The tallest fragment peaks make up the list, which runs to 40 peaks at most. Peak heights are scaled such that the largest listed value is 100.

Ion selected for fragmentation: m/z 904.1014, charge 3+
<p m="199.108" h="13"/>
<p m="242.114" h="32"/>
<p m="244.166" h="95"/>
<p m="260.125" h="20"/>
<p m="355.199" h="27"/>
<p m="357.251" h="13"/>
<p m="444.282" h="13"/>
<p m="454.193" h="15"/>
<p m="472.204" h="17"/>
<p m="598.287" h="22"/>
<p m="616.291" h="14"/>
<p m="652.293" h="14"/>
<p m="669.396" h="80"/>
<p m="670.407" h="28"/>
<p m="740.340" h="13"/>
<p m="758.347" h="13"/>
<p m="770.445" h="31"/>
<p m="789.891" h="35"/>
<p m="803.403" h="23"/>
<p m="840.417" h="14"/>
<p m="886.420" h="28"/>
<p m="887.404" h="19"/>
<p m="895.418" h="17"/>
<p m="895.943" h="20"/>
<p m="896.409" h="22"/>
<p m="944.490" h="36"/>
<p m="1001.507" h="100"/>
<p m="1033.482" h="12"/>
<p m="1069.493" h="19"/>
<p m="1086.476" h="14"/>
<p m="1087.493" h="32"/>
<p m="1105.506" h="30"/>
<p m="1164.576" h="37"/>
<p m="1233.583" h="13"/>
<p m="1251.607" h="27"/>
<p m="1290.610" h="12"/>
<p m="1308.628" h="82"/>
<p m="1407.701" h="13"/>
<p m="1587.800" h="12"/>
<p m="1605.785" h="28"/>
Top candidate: TASISSSPSEGTPTVGSYGC(+71.04)TPQSLPK
Est. probability: 0.90
Mods: propionamide on C20
Theoretical neutral mass: 2709.2803 Da
Mass error: +0.7 ppm
Share of listed intensity explained: 71%
Bonds covered: 13 of 26
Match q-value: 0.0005
Observed mass: 2709.282 Da
Residues the ladder does not order: T1-S3, I4-T12, P13-T14, P22-Q23, P26-K27
Interpreted peaks: 244.166 (y(2)+); 357.251 (y(3)+); 444.282 (y(4)+); 669.396 (y(6)+); 770.445 (y(7)+); 944.490 (y(8)+); 1001.507 (y(9)+); 1164.576 (y(10)+); 1251.607 (y(11)+); 1308.628 (y(12)+); 1407.701 (y(13)+); 1605.785 (y(15)+); 803.403 (y(15)++); 260.125 (b(3)+); 1105.506 (b(12)+); 1290.610 (y(12)-H2O+); 1587.800 (y(15)-H2O+); 242.114 (b(3)-H2O+); 355.199 (b(4)-H2O+); 616.291 (b(7)-H2O+); 1087.493 (b(12)-H2O+); 199.108 (int. TP); 472.204 (int. PSEGT)

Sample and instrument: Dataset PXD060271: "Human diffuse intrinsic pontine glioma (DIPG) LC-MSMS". Sample: Homo sapiens. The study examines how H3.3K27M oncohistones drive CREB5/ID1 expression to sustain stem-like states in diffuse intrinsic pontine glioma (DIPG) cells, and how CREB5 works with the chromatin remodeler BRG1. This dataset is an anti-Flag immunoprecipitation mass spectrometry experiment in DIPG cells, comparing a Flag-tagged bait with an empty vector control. Sample details: material: cells; extract: anti-Flag immunoprecipitation. enzyme=trypsin. MS2 spectra: HCD, acquired on Q Exactive HF.